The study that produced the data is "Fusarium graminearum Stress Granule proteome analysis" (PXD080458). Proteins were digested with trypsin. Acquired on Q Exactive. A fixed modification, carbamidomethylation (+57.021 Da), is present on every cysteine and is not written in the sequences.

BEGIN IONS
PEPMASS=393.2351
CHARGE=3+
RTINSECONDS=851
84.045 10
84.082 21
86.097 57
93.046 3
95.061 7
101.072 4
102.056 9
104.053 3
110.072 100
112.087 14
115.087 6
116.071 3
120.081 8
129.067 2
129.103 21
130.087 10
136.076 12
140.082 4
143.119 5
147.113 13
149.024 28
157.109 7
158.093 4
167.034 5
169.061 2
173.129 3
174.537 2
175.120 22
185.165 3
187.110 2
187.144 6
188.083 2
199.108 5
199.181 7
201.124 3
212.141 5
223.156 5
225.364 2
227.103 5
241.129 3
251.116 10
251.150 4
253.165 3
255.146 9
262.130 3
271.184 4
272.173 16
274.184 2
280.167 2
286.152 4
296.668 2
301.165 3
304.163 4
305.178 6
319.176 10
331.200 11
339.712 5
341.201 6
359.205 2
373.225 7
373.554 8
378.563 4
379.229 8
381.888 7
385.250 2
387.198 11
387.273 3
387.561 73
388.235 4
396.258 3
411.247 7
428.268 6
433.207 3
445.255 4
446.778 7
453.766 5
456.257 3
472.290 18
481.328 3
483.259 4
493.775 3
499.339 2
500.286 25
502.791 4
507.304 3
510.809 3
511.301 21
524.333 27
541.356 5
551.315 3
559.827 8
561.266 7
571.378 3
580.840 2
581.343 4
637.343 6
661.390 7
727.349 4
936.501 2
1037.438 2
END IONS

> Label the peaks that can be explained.
- 175.120: y(1) +R
- 272.173: y(2) +P
- 428.268: y(3) +R
- 541.356: y(4) +L
- 271.184: y(4)^2+
- 339.712: y(5)^2+ +H
- 396.258: y(6)^2+ +I
- 446.778: y(7)^2+ +T
- 511.301: y(8)^2+ +E
- 341.201: y(8)^3+
- 286.152: b(2) +RE
- 387.198: b(3) +T
- 500.286: b(4) +I
- 637.343: b(5) +H
- 319.176: b(5)^2+
- 453.766: b(7)^2+ +LR
- 157.109: y(1)-18
- 158.093: y(1)-17
- 255.146: y(2)-17
- 411.247: y(3)-17
- 524.333: y(4)-17
- 661.390: y(5)-17
- 331.200: y(5)-17^2+
- 502.791: y(8)-17^2+
- 483.259: b(4)-17
- 445.255: b(7)-17^2+
- 493.775: b(8)-17^2+
- 359.205: a(3)
- 472.290: a(4)
- 387.561: parent-17^3+
- 223.156: internal IH-28
- 251.150: internal IH
- 84.045: E-18 immonium
- 86.097: L/I immonium
- 102.056: E immonium
- 110.072: H immonium
- 112.087: R-17 immonium

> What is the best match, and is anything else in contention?
RETIHLRPR, near certain, 99%